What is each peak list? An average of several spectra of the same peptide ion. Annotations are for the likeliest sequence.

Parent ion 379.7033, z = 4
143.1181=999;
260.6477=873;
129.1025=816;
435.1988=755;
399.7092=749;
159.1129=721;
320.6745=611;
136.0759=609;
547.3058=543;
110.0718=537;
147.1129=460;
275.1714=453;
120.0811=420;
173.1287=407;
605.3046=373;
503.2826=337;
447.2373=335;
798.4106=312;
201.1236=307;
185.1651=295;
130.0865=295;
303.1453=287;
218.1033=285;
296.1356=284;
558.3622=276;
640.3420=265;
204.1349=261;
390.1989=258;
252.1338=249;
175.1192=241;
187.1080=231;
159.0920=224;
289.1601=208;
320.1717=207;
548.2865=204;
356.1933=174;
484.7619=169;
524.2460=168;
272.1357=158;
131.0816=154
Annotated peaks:
147.1129  y1
204.1349  y2
275.1714  y3
390.1989  y4
503.2826  y5
640.3420  y6
320.6745  y6²⁺
356.1933  y7²⁺
798.4106  y8
399.7092  y8²⁺
484.7619  y10²⁺
320.1717  b2
435.1988  b3
218.1033  b3²⁺
548.2865  b4
605.3046  b5
129.1025  y1-H2O
130.0865  y1-NH3
187.1080  y2-NH3
173.1287  int IS-CO
201.1236  int IS
272.1357  int RN[Deamidated]
296.1356  int SAH
110.0718  imm H
136.0759  imm Y
Leading candidate: YRN[Deamidated]IGISAHIDAGK, probability 99%
From protein: Elongation factor G (fusA, P0A6M8)
Location: 10-23
Organism: Escherichia coli
Order not fixed by the main ion series: Y1-R2

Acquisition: The sample was prepared from Escherichia coli. Fragmentation | HCD.